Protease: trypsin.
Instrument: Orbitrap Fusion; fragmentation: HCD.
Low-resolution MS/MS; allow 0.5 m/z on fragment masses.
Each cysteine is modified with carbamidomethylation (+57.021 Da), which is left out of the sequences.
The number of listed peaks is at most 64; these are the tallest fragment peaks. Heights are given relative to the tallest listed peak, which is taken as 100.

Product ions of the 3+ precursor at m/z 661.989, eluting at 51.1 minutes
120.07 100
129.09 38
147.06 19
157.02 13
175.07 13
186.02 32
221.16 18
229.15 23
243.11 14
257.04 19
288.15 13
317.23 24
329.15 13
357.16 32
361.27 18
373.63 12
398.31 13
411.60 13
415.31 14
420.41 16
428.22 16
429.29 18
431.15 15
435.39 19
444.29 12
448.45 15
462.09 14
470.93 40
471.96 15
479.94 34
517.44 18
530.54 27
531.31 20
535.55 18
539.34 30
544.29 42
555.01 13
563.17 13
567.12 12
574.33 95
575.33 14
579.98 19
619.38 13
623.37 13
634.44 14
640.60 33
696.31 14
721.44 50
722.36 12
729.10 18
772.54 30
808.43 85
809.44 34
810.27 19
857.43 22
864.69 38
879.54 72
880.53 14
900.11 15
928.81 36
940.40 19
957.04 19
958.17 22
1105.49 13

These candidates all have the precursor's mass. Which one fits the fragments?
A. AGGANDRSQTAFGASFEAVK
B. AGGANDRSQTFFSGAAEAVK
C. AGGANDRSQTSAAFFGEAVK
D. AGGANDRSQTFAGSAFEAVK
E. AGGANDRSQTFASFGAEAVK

The answer is E. Number of matched b and y ions: 16 for A, 17 for B, 14 for C, 18 for D and 22 for E.

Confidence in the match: firm
Fragment assignments: imm. F at 120.07, b2 at 129.09, y1 at 147.06, b3 at 186.02, y2-17 or a4 at 229.15, b4 at 257.04, y3 at 317.23, y7^2 at 361.27, y4-18 at 428.22, y4-17 or b9^2 at 429.29, b10^2 at 479.94, y5 at 517.44, b11-18^2 at 544.29, y6 at 574.33, y6 iso1 at 575.33, b12-18^2 at 579.98, y12-18^2 or y18^3 at 619.38, b13-18^2 at 623.37, y7 at 721.44, y7 iso1 at 722.36, y8 at 808.43, y8 iso1 at 809.44, b9 at 857.43, y16^2 at 864.69, y9 at 879.54, y9 iso1 at 880.53, y17^2 at 900.11, y18^2 at 928.81, b10-18 at 940.40, y19^2 at 957.04, b11 at 1105.49